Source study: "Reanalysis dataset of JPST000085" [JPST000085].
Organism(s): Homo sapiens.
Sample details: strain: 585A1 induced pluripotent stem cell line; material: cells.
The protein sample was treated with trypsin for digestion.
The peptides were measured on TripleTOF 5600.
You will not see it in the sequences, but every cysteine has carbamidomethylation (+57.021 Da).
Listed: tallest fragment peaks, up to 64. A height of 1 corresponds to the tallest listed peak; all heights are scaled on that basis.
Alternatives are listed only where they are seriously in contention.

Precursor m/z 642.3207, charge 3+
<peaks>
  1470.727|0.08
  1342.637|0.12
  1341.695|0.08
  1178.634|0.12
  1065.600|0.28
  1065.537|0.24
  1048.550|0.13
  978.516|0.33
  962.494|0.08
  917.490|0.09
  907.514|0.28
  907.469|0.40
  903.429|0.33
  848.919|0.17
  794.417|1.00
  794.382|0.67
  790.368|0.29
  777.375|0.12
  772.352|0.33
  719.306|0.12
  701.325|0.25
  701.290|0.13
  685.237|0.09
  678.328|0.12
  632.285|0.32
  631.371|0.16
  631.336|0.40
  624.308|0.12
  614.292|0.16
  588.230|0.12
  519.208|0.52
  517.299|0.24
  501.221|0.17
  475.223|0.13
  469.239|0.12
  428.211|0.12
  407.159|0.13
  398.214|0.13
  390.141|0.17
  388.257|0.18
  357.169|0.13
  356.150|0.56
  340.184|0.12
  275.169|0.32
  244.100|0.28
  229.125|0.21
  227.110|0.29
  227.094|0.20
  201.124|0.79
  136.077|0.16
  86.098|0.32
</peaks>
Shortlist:
- DLPEEYLSAIYNEIAGK [firm, 99%]
Elemental formula: C87H133N19O30; Calculated mass: 1923.9466 Da; Share of listed intensity explained: 40%; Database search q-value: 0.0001; Protein: Brefeldin A-inhibited guanine nucleotide-exchange protein 1 (ARFGEF1, Q9Y6D6); Organism: Homo sapiens; Order not shown by the fragments: D1-L2, P3-E4, I10-Y11, A15-K17
Matched peaks:
201.124 a(2)
519.208 PEEY internal
631.336 y(6)
907.469 y(8)
978.516 y(9)
632.285 PEEYL internal
86.098 Imm-L/I
275.169 y(3)
517.299 y(5)
1065.537 y(10)
388.257 y(4)
848.919 y(15)++
136.077 Imm-Y
340.184 LPE internal
428.211 NEIA internal
777.375 y(7)-NH3
1178.634 y(11)
1470.727 y(13)
1341.695 y(12)